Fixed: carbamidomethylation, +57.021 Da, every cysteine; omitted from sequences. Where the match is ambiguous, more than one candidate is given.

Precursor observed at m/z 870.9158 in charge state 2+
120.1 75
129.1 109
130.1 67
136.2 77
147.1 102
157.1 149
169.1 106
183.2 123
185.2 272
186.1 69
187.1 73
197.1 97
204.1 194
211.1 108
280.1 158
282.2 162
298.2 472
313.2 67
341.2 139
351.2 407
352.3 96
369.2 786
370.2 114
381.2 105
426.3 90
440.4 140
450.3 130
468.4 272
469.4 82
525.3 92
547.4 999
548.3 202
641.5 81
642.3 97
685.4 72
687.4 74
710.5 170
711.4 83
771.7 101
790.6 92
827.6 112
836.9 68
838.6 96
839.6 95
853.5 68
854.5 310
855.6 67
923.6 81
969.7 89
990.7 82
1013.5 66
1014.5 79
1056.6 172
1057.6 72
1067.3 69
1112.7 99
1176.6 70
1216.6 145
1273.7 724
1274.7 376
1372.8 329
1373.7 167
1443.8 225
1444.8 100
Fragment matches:
147.1 → y1 +K
204.1 → y2 +G
351.2 → y3 +F
547.4 → y5 +PV
710.5 → y6 +Y
854.5 → y8 +GS
969.7 → y9 +D
1056.6 → y10 +S
1216.6 → y11 +C
1273.7 → y12 +G
1372.8 → y13 +V
1443.8 → y14 +A
827.6 → y16²⁺ +PL
185.2 → b2 +SP
298.2 → b3 +L
369.2 → b4 +A
468.4 → b5 +V
525.3 → b6 +G
685.4 → b7 +C
129.1 → y1-H2O
187.1 → y2-NH3
280.1 → b3-H2O
1013.5 → b11-H2O
1014.5 → b11-NH3
1176.6 → b12-H2O
157.1 → a2
341.2 → a4
440.4 → a5
450.3 → y4 or b5-H2O
120.1 → imm F
136.2 → imm Y
352.3 → y3 iso1
370.2 → b4 iso1
469.4 → b5 iso1
548.3 → y5 iso1
711.4 → y6 iso1
855.6 → y8 iso1
1057.6 → y10 iso1
1274.7 → y12 iso1
1373.7 → y13 iso1
1444.8 → y14 iso1
Interpretation: SPLAVGCSDGSYPVFGK (0.99)
Formula: C77H117N19O25S; Monoisotopic mass: 1739.8189 Da; From protein: Uncharacterized protein (TGME49_234270, S8GEH3); Taxon: Toxoplasma gondii; Order not shown by the fragments: G10-S11, P13-V14

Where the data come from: The material is from Toxoplasma gondii. Digestion of the proteins employed trypsin. Instrument | Orbitrap Eclipse. Low-resolution MS/MS; allow 0.5 m/z on fragment masses.